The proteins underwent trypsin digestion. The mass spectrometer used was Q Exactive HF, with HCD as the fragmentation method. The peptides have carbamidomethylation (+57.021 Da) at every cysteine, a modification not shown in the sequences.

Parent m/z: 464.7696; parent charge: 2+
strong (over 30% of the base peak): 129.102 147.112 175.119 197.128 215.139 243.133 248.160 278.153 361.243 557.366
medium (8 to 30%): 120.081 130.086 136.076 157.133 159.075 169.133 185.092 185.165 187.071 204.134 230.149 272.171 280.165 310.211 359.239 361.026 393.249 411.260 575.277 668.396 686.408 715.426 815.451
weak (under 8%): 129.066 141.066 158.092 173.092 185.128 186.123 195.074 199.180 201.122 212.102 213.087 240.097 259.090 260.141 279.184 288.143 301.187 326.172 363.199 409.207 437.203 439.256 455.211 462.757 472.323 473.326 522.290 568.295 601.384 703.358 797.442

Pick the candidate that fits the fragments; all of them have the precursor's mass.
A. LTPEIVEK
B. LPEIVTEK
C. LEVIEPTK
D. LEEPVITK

D. Number of matched b and y ions: 3 for A, 2 for B, 5 for C and 9 for D.

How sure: almost certain, 99%
Fragment ions:
* 129.102 = y1-H2O
* 130.086 = y1-NH3
* 147.112 = y1
* 169.133 = internal-PV-CO
* 197.128 = internal-PV
* 215.139 = a2
* 230.149 = y2-H2O
* 243.133 = b2
* 248.160 = y2
* 259.090 = internal-EE
* 279.184 = y5++
* 310.211 = internal-PVI
* 326.172 = internal-EPV
* 361.243 = y3
* 411.260 = internal-PVIT
* 439.256 = internal-EPVI
* 455.211 = internal-EEPV
* 557.366 = y5
* 568.295 = b5
* 668.396 = y6-H2O
* 686.408 = y6
* 797.442 = y7-H2O
* 815.451 = y7